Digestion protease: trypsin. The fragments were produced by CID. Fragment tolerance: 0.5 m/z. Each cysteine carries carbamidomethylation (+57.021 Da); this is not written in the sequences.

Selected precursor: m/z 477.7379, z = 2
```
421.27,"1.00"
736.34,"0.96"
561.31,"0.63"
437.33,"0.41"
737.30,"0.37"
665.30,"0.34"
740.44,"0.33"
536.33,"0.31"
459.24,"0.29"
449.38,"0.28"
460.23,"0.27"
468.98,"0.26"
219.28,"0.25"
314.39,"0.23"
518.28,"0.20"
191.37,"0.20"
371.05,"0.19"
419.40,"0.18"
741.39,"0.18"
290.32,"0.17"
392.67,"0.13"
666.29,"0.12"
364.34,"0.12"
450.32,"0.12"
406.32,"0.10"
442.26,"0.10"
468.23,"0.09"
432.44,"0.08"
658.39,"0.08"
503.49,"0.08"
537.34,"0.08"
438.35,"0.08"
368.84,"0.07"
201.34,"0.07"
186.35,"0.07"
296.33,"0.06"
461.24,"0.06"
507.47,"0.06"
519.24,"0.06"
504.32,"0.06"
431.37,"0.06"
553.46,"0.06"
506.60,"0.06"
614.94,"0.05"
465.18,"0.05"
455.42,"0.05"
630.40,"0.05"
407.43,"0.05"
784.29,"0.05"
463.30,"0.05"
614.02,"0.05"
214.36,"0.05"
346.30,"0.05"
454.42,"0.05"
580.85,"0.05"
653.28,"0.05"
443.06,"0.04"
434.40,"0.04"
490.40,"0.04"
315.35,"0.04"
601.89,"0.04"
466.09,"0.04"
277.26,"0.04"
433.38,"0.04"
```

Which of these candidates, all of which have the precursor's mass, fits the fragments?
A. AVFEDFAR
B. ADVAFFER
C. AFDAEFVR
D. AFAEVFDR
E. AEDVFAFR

AFAEVFDR, candidate D.

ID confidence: 99%
Peak annotations:
a2 191.37
b2 219.28
b3 or y2 290.32
b4 419.40
y3 437.33
y3 13C 438.35
y7^2 442.26
precursor-18^2 468.98
b5 518.28
y4 536.33
y4 13C 537.34
y5 665.30
y5 13C 666.29
y6 736.34
y6 13C 737.30